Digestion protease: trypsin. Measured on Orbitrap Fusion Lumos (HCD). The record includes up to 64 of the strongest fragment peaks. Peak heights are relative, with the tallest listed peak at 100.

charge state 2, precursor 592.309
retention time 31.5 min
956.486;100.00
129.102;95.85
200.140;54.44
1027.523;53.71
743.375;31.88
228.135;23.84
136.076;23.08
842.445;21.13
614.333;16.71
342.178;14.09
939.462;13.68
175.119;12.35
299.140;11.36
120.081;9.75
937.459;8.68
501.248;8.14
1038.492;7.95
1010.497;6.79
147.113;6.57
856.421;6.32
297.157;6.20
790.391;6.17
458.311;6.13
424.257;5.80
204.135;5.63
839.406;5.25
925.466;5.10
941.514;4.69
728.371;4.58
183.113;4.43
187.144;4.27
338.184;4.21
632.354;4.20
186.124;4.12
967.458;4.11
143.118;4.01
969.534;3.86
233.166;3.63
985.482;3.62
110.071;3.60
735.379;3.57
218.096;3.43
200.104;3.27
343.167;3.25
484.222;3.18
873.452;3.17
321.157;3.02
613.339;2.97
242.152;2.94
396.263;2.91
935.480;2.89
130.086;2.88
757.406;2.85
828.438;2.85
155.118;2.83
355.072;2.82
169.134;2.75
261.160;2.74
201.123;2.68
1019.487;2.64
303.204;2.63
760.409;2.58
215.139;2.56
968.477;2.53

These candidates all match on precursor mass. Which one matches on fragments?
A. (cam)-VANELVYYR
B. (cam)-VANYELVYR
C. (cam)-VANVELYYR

Answer: C

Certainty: 85%
Annotated peaks:
y1	175.119
y2	338.184
y3	501.248
y4	614.333
y5	743.375
y6	842.445
y7	956.486
y8	1027.523
b2	228.135
b3	342.178
y2-NH3	321.157
y3-NH3	484.222
y7-NH3	939.462
y8-NH3	1010.497
a1	129.102
a2	200.140
Y immonium	136.076